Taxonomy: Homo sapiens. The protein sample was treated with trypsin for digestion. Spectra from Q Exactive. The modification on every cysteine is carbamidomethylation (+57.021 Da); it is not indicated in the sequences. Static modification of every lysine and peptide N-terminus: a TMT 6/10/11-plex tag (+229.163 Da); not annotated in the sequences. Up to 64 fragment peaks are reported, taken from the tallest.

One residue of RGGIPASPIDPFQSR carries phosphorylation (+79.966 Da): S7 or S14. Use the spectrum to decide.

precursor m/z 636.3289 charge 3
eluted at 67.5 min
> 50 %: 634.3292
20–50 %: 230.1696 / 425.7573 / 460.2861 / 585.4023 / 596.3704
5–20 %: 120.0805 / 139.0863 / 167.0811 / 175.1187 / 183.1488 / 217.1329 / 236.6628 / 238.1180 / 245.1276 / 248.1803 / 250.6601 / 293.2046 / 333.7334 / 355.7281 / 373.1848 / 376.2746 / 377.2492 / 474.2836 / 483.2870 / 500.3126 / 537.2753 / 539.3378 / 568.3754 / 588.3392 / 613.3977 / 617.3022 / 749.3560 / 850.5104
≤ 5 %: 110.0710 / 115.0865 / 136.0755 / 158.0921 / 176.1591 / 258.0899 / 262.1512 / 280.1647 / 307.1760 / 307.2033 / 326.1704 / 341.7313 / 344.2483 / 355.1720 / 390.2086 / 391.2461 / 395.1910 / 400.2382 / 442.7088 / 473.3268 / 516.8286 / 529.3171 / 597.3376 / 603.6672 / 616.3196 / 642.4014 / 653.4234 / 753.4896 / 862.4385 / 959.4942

The modification is placed on S7, which gives RGGIPAS(+79.97)PIDPFQSR. The signal assigned to y4 at 537.2753, y5 at 634.3292 and y6 at 749.3560 is compatible with S7 and not with S14.

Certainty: firm
What each peak is: y1 = 175.1187; y2 = 262.1512; y3 = 390.2086; y4 = 537.2753; y5 = 634.3292; y6 = 749.3560; y7 = 862.4385; y8 = 959.4942; b3 = 500.3126; b3^2 = 250.6601; b4 = 613.3977; b4^2 = 307.2033; b5^2 = 355.7281; b6^2 = 391.2461; y1-NH3 = 158.0921; y3-NH3 = 373.1848; y5-H2O = 616.3196; y5-NH3 = 617.3022; b3-NH3 = 483.2870; b4-NH3 = 596.3704; b7-H3PO4 = 850.5104; b7-H3PO4^2 = 425.7573; b8-H3PO4^2 = 474.2836; b10-H3PO4^2 = 588.3392; a4 = 585.4023; precursor-H3PO4^3 = 603.6672; PF-CO internal = 217.1329; PF internal = 245.1276; PID internal = 326.1704; Imm-F = 120.0805; cleaved tag = 230.1696